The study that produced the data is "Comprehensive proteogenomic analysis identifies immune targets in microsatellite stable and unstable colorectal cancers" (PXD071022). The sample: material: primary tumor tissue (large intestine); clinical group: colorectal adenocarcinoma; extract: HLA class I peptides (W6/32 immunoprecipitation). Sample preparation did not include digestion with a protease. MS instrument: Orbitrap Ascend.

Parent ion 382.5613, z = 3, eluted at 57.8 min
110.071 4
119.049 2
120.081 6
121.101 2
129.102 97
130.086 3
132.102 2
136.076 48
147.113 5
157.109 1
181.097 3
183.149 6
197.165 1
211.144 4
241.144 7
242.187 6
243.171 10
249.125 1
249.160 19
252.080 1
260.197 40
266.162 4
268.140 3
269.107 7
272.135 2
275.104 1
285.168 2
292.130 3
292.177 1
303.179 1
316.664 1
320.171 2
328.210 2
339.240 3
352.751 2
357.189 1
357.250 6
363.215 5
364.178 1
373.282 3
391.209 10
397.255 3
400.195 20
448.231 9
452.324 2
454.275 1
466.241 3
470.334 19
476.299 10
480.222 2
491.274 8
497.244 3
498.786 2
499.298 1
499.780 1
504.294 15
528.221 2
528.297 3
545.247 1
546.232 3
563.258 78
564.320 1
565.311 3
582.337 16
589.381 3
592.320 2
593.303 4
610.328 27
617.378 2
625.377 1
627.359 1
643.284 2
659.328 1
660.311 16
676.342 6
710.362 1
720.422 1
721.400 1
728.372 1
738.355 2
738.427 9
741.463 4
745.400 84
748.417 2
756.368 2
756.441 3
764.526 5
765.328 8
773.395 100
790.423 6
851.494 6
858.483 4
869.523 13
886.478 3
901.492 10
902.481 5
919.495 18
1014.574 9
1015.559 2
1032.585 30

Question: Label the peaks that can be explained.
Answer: y1 = 132.102 | imm. Y = 136.076 | y2-H2O = 242.187 | y2-NH3 = 243.171 | a2 = 249.160 | y2 = 260.197 | int. PLK = 339.240 | y3 = 373.282 | int. QRD = 400.195 | int. YQR = 448.231 | y4-H2O = 452.324 | y4 = 470.334 | int. QRDP = 497.244 | b8-H2O++ = 498.786 | int. YQRD = 563.258 | b5 = 676.342 | y6 = 741.463 | a6 = 745.400 | b6-NH3 = 756.368 | b6 = 773.395 | a7 = 858.483 | y7 = 869.523 | b7 = 886.478 | b8 = 1014.574 | y8-NH3 = 1015.559 | y8 = 1032.585

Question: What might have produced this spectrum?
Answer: IYQRDPLKL [99%]
Probable co-eluting peptide: RYALIMHKL, 3+, precursor 382.23. Ions: b2 = 320.171 | b3 = 391.209 | y3 = 397.255 | b4 = 504.294 | y4 = 528.297 | b5 = 617.378 | b6 = 748.417